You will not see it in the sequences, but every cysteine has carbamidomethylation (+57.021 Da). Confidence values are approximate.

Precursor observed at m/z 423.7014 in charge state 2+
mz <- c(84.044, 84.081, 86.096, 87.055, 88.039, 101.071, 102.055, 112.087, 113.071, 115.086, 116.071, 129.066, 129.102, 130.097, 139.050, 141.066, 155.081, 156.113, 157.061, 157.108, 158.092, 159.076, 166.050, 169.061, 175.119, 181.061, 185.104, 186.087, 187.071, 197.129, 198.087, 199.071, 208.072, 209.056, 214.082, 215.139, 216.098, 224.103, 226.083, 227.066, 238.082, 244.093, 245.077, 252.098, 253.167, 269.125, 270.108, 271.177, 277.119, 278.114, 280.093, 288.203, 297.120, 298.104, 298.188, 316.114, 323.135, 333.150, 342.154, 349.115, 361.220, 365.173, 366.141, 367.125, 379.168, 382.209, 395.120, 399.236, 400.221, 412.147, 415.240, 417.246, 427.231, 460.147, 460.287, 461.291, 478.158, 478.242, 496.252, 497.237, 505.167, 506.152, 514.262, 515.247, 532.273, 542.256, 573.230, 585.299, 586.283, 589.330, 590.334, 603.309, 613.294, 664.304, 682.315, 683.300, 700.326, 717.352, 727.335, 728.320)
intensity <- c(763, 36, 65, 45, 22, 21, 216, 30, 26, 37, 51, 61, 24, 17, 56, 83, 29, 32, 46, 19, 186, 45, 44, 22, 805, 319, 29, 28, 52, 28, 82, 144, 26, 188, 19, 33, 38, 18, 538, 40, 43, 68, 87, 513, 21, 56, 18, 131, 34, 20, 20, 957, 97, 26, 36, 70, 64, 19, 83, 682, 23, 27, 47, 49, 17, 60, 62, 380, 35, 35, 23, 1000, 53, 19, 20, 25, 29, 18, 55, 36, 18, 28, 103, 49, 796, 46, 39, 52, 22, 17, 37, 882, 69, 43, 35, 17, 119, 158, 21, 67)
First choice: ENADELR (almost certain, 99%)
Modified residues: none
Molecular formula: C33H55N11O15
Error: +0.4 ppm
Intensity explained: 66%
Stretches of unproven order: none
Ion assignments: 175.119 -> y1 | 288.203 -> y2 | 417.246 -> y3 | 532.273 -> y4 | 603.309 -> y5 | 717.352 -> y6 | 244.093 -> b2 | 157.108 -> y1-H2O | 158.092 -> y1-NH3 | 271.177 -> y2-NH3 | 399.236 -> y3-H2O | 400.221 -> y3-NH3 | 514.262 -> y4-H2O | 515.247 -> y4-NH3 | 585.299 -> y5-H2O | 586.283 -> y5-NH3 | 700.326 -> y6-NH3 | 226.083 -> b2-H2O | 227.066 -> b2-NH3 | 297.120 -> b3-H2O | 298.104 -> b3-NH3 | 412.147 -> b4-H2O | 102.055 -> a1 | 216.098 -> a2 | 159.076 -> AD-CO internal | 186.087 -> NA internal | 187.071 -> AD internal | 245.077 -> DE internal | 316.114 -> ADE internal | 84.044 -> imm. E-H2O | 86.096 -> imm. L/I | 87.055 -> imm. N | 88.039 -> imm. D | 112.087 -> imm. R-NH3

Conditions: The sample was taken from Lathyrus oleraceus. The sample: material: chloroplast membrane fraction; extract: sucrose gradient membrane fraction, in-gel tryptic digest. Protease: trypsin. MS/MS acquired on Orbitrap Eclipse.